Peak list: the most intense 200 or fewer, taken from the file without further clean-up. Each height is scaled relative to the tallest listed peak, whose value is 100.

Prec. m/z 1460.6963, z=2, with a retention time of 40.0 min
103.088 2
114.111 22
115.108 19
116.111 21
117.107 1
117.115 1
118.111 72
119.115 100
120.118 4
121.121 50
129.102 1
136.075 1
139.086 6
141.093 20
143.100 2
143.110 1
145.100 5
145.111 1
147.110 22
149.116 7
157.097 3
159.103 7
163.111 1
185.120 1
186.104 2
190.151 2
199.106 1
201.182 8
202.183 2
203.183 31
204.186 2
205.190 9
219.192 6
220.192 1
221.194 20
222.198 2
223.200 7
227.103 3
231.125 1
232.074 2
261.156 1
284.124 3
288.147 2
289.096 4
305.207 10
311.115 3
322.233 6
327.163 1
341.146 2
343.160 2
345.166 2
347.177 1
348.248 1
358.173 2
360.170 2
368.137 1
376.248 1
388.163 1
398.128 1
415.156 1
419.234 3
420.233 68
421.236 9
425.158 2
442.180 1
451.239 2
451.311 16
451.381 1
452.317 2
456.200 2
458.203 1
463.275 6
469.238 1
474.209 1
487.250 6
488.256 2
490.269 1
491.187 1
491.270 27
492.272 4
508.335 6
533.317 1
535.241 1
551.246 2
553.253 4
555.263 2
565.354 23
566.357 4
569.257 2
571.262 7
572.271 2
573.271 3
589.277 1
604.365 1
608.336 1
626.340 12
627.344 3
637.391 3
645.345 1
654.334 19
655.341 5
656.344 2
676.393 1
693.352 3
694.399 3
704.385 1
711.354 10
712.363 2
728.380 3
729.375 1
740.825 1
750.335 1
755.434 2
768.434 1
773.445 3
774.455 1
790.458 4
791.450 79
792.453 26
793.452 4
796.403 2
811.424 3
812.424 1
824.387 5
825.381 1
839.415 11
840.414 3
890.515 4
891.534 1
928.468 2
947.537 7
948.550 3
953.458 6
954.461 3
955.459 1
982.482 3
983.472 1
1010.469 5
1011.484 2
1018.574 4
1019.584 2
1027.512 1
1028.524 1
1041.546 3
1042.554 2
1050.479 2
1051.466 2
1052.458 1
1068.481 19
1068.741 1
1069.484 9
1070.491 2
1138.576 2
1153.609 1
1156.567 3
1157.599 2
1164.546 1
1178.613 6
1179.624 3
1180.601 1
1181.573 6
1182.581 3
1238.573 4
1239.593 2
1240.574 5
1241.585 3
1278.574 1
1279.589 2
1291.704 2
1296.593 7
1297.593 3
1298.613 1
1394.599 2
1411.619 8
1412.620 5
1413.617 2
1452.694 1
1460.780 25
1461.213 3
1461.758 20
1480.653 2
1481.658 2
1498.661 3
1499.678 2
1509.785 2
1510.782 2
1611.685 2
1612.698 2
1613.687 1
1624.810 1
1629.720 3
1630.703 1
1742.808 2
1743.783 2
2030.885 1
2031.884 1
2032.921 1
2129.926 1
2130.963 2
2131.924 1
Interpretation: [iTRAQ8plex]-DAYGQNDIDDSMIC[Carbamidomethyl]AGVPEGGK[iTRAQ8plex]
Certainty: 99%
Modifications: an iTRAQ 8-plex tag on the N-terminus, carbamidomethylation on C14 and an iTRAQ 8-plex tag on K22 | Chemical formula: C108[13C]14H194N32[15N]2O44S2 | Calculated mass: 2919.3840 Da | Error: -2.0 ppm | Explained intensity: 67% | Cleavages seen: 21 of 21 | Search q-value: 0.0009 | Measured neutral mass: 2919.378 Da
Ions assigned:
451.311: y1
508.335: y2
565.354: y3
694.399: y4
791.450: y5
890.515: y6
947.537: y7
1018.574: y8
1178.613: y9
1291.704: y10
1509.785: y12
1624.810: y13
420.233: b1
491.270: b2
654.334: b3
711.354: b4
839.415: b5
953.458: b6
1068.481: b7
1181.573: b8
1296.593: b9
1411.619: b10
1498.661: b11
1629.720: b12
2030.885: b16
2129.926: b17
676.393: y4-H2O
773.445: y5-H2O
693.352: b4-H2O
1050.479: b7-H2O
1051.466: b7-NH3
1164.546: b8-NH3
1278.574: b9-H2O
1279.589: b9-NH3
1394.599: b10-NH3
1480.653: b11-H2O
1611.685: b12-H2O
463.275: a2
626.340: a3
811.424: a5
129.102: GV-CO internal
157.097: GV internal
199.106: PE-CO internal
227.103: PE internal
232.074: C[Carbamidomethyl]A internal
284.124: PEG internal
289.096: C[Carbamidomethyl]AG internal
343.160: NDI internal
388.163: C[Carbamidomethyl]AGV internal
415.156: GQND internal
136.075: imm(Y)
114.111: reporter
115.108: reporter
116.111: reporter
117.107: reporter
117.115: reporter
118.111: reporter
119.115: reporter
120.118: reporter
121.121: reporter
421.236: b1 isotope
452.317: y1 isotope
492.272: b2 isotope
566.357: y3 isotope
627.344: a3 isotope
655.341: b3 isotope
656.344: b3 2nd isotope
712.363: b4 isotope
774.455: y5-H2O isotope
792.453: y5 isotope
793.452: y5 2nd isotope
812.424: a5 isotope
840.414: b5 isotope
954.461: b6 isotope
955.459: b6 2nd isotope
1019.584: y8 isotope
1069.484: b7 isotope
1070.491: b7 2nd isotope
1179.624: y9 isotope
1182.581: b8 isotope
1297.593: b9 isotope
1412.620: b10 isotope
1413.617: b10 2nd isotope
1481.658: b11-H2O isotope
1510.782: y12 isotope
1612.698: b12-H2O isotope
2031.884: b16 isotope

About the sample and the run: The sample material stems from Penaeus vannamei. Sample conditions: material: hepatopancreas; treatment: white spot syndrome virus infection; time: 12 h post infection. Proteins were subjected to digestion with trypsin. Measured on Q Exactive HF.